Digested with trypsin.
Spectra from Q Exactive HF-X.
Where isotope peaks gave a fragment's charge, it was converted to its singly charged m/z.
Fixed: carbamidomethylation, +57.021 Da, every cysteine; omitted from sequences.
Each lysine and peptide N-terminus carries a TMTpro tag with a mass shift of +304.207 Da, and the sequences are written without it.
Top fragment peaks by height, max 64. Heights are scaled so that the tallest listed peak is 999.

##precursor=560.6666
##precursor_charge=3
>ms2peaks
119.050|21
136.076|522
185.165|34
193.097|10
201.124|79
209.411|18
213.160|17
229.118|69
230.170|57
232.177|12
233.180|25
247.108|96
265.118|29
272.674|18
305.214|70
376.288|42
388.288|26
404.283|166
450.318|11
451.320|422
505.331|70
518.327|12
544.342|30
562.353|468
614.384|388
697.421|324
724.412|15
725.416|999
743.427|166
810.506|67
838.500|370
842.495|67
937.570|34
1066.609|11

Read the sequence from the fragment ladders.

Precursor m/z 560.6666 at 3+ works out to 1678.978 Da neutral mass.

y ladder (C-terminus first), start = water + proton (19.018):
y1 451.320: +432.302 = K(+304.21)
y2 614.384: +163.064 = Y
y3 743.427: +129.043 = E
y4 842.495: +99.068 = V
From the final y ion to the full peptide (MH+): 837.49 = a gap, not read here

b ladder from the N-terminus, baseline proton = 1.007:
b1 404.283: +403.276 = V with the terminal +304.21
b2 505.331: +101.048 = T
b3 562.353: +57.022 = G
b4 725.416: +163.063 = Y
b5 838.500: +113.084 = L/I
b6 937.570: +99.070 = V
b7 1066.609: +129.039 = E
Subtract the last b ion from the whole peptide (MH+, less water): 595.37 = possibly K(+304.21) + Y (order not shown)

The matching sequence is VTGYIVEYK, which has a calculated mass of 1678.979 Da. The masses do not tell L from I, so that choice is not read from the ladders.

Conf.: 99%
Assignments:
725.42 → b4
136.08 → imm. Y
562.35 → b3
451.32 → y1
614.38 → y2
838.50 → b5
697.42 → a4
404.28 → b1
743.43 → y3
201.12 → int VE-CO
305.21 → whole tag
505.33 → b2
229.12 → int VE
842.50 → y4
810.51 → a5
376.29 → a1
185.17 → int IV-CO
937.57 → b6
544.34 → b3-H2O
213.16 → int IV
1066.61 → b7